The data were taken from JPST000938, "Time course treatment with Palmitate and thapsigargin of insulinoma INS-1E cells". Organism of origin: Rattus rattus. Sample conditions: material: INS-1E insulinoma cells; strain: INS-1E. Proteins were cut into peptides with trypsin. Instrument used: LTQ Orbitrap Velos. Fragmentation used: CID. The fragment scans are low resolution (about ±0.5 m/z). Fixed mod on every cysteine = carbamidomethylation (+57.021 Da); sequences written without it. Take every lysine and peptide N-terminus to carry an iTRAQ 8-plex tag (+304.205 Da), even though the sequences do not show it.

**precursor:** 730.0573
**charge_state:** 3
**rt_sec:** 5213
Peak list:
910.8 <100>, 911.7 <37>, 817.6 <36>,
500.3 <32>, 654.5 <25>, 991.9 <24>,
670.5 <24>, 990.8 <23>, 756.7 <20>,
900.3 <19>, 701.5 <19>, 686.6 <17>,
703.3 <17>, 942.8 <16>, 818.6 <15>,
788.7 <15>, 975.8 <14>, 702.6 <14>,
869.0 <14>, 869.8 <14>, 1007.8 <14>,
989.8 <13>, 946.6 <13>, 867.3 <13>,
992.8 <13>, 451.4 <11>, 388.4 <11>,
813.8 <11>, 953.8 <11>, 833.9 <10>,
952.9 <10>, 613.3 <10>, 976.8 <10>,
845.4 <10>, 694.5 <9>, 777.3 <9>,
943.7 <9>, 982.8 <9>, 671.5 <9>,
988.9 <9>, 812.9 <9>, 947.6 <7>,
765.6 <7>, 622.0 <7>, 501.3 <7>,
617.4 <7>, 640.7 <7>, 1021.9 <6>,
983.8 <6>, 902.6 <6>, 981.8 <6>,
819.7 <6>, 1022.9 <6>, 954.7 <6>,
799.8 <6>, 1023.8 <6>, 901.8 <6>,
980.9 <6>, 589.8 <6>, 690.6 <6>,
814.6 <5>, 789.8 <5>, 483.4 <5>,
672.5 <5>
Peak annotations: {"500.3": "y4", "670.5": "y6 +GI", "817.6": "y7 +F", "946.6": "y8 +E", "701.5": "y12++", "777.3": "y13++ +E[Cation:Na]", "869.0": "y15++ +AL", "622.0": "b8++", "686.6": "b9++ +E", "788.7": "b11++ +FG", "1007.8": "b15++", "483.4": "y4-NH3", "501.3": "y4 M+1", "671.5": "y6 M+1", "818.6": "y7 M+1", "947.6": "y8 M+1"}
Best candidate: M[Oxidation]ALELLTQEFGIPVER with a sodium ion in place of a proton (+21.982 Da); the site is not settled
Assignment confidence: 90%
Protein match: Alanine--tRNA ligase, cytoplasmic (Aars1, P50475); Position in protein: 117-132; Measured neutral mass: 2187.150 Da